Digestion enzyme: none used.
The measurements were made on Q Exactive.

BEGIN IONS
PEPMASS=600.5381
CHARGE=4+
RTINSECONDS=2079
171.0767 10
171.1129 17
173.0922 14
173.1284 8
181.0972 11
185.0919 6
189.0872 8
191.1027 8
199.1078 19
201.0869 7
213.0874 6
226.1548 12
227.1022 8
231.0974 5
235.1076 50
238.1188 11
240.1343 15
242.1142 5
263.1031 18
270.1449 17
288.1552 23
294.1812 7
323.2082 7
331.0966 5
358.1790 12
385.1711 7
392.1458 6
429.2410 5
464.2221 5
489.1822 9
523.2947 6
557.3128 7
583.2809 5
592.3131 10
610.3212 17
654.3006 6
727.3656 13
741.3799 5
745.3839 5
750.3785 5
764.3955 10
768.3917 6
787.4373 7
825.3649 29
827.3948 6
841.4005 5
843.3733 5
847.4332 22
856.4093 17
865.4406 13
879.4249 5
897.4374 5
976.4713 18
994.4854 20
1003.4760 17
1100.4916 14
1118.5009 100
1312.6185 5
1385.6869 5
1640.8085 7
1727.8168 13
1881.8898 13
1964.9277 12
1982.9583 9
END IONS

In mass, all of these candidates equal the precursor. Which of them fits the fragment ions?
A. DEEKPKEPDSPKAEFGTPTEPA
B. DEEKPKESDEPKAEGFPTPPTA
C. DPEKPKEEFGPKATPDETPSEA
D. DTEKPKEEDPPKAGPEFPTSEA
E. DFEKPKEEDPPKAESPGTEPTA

Select E (DFEKPKEEDPPKAESPGTEPTA). Matched fragment ions of the b and y series: 4 for A, 4 for B, 2 for C, 0 for D and 10 for E.

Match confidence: confident, 99%
Peak labels:
ion	m/z
y2 +TA	191.10
y3 +P	288.16
b2 +DF	263.10
b3 +E	392.15
b6 +KPK	745.38
b8 +EE	1003.48
b9 +D	1118.50
b11 +PP	1312.62
b15	1727.82
b17 +PG	1881.89
y2-H2O	173.09
y3-H2O	270.14
b9-H2O	1100.49
b18-H2O	1964.93
a2	235.11
int. PT-CO	171.11
int. PT-H2O	181.10
int. SP	185.09
int. PT	199.11
int. AE	201.09
int. DP	213.09
int. KP	226.15
int. EP	227.10
int. TE	231.10
int. SPG	242.11
int. PPK	323.21
int. AESP	385.17
int. PPKAES	610.32